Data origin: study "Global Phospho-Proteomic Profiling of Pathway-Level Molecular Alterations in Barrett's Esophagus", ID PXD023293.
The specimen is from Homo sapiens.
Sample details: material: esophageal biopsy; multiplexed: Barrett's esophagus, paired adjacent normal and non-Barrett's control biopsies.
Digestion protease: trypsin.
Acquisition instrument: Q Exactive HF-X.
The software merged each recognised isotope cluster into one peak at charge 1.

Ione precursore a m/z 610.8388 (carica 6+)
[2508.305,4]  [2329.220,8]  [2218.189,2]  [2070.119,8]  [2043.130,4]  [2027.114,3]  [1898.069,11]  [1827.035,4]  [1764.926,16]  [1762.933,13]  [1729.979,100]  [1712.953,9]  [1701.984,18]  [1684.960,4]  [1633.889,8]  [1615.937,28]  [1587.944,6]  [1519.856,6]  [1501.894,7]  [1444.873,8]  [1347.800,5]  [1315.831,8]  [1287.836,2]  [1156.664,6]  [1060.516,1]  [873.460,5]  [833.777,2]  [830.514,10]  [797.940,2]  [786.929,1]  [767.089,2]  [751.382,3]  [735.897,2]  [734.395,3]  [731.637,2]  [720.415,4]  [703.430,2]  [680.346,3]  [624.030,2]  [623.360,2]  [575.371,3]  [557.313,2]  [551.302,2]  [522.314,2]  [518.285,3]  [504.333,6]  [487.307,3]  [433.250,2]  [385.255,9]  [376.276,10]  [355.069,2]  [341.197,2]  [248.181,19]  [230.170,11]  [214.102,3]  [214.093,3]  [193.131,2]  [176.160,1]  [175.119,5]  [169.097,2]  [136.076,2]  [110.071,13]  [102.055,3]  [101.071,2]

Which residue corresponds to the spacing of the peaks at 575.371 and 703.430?
Delta = 128.059; match: glutamine (Q) (residue mass 128.059).

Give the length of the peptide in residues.
25 amino acid residues.

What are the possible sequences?
(+229.16)-GK(+229.16)ADAGK(+229.16)EGNNPAENGDAK(+229.16)TDQAQK(+229.16)
Probability correct: 99%

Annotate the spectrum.
101.071 imm. Q; 102.055 imm. E; 169.097 internal PA; 230.170 cleaved tag; 376.276 y1; 487.307 y2-NH3; 504.333 y2; 575.371 y3; 703.430 y4; 830.514 b4; 873.460 y12-NH3++; 1287.836 a7; 1315.831 b7; 1347.800 y8; 1444.873 b8; 1501.894 b9; 1519.856 y10; 1587.944 a10; 1615.937 b10; 1633.889 y11; 1701.984 a11; 1712.953 b11-NH3; 1729.979 b11; 1762.933 y12; 1827.035 b12; 1898.069 b13; 2027.114 b14